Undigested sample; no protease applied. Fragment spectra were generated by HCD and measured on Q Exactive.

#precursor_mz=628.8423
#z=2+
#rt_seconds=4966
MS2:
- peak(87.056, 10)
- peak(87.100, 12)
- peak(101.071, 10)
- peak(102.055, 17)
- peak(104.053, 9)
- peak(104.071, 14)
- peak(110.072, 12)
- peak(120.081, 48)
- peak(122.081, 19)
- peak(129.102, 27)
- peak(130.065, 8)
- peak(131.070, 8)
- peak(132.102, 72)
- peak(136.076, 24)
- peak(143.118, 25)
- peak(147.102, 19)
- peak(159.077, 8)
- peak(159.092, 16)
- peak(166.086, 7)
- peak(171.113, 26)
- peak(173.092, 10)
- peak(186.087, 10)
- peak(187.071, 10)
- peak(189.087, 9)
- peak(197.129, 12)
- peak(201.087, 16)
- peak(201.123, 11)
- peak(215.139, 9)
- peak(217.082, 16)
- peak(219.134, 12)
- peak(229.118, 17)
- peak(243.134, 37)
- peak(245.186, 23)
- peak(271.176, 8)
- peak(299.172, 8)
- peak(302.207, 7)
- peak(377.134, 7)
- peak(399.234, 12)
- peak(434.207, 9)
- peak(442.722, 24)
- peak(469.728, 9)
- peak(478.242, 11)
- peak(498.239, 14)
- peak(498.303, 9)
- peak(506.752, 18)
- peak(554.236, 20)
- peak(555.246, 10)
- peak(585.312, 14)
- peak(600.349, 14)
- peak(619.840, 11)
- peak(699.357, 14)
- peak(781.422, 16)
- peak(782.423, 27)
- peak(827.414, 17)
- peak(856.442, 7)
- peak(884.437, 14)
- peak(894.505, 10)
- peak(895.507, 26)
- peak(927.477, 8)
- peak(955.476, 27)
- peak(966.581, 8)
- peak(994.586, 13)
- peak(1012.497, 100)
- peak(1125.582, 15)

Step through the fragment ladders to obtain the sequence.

A precursor at m/z 628.8423 with charge 2+ means a neutral mass of 1255.670 Da.

Stepping through the y ions from the C-terminus, beginning from water plus a proton (19.018):
y1 132.102: +113.084 = L/I
y2 245.186: +113.084 = L/I
y3 302.207: +57.021 = G
The gap from the last y ion to the whole peptide (MH+) is 954.47, which corresponds to a gap, left open

b series (read from the N-terminus; start 1.007, a proton):
b? 399.234: +398.227 = a gap, left open
b? 585.312: +186.078 = W
b? 699.357: +114.045 = N
b? 827.414: +128.057 = Q
b? 884.437: +57.023 = G
b? 955.476: +71.039 = A
b? 1012.497: +57.021 = G
b? 1125.582: +113.085 = L/I
Spacing between the final b ion and MH+ minus water: 113.08 = L/I

Partial sequence: {398.227}WNQGAGLL. Leu and Ile weigh the same, so both are written L.

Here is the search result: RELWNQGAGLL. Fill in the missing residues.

REL accounts for the 398.227 gap (calc. 398.228).
Whole peptide: calculated 1255.667 Da, measured 1255.670.

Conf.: 99%
Ion assignments:
  1012.50 b9
  132.10 y1
  955.48 b8
  442.72 b7²⁺
  245.19 y2
  506.75 b9²⁺
  827.41 b6
  102.06 immonium E
  159.09 immonium W
  1125.58 b10
  498.24 b9-NH3²⁺
  585.31 b4
  699.36 b5
  884.44 b7
  399.23 b3
  619.84 parent-H2O²⁺
  478.24 b8²⁺
  101.07 immonium Q
  87.06 immonium N
  186.09 internal-GAG
  469.73 b8-NH3²⁺
  434.21 b7-NH3²⁺
  927.48 a8
  299.17 internal-GAGL
  856.44 a7
  302.21 y3